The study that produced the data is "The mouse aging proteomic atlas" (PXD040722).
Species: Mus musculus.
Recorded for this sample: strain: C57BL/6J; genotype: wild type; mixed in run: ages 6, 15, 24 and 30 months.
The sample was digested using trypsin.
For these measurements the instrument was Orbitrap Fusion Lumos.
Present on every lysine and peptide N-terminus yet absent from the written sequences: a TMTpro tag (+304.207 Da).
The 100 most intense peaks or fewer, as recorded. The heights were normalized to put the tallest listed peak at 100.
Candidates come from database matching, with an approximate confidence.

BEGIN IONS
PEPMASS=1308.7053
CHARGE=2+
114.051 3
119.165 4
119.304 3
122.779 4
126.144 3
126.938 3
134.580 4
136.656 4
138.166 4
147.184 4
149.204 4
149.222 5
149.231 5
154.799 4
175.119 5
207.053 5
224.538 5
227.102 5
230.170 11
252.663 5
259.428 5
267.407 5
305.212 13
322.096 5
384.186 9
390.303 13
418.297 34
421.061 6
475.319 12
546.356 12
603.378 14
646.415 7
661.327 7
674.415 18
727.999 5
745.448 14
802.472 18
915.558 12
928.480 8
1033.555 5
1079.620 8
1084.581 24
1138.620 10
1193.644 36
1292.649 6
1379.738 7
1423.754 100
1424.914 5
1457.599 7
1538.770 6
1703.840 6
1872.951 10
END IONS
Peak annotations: 175.119: y1+ +R, 661.327: y5+, 928.480: y8+ +GPL, 1138.620: y10+ +PL, 1423.754: y13+ +PST, 1538.770: y14+ +D, 418.297: b1+ +L, 475.319: b2+ +G, 546.356: b3+ +A, 603.378: b4+ +G, 674.415: b5+ +A, 745.448: b6+ +A, 802.472: b7+ +G, 915.558: b8+ +L, 1193.644: b10+ +YD, 384.186: y3-NH3+, 390.303: a1+, 646.415: a5+, 227.102: PE internal, 305.212: whole tag
Likeliest peptide: LGAGAAGLYDPSTPLGPLPYPER
ID confidence: confident
PTMs: only the fixed ones
Formula: C114[13C]7H187N27[15N]2O35
Share of listed intensity explained: 66%
Cleavages seen: 14 of 22
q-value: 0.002
Taxon: Mus musculus
Residues whose order the peaks leave open: P11-T13, P14-L15, G16-L18, P19-E22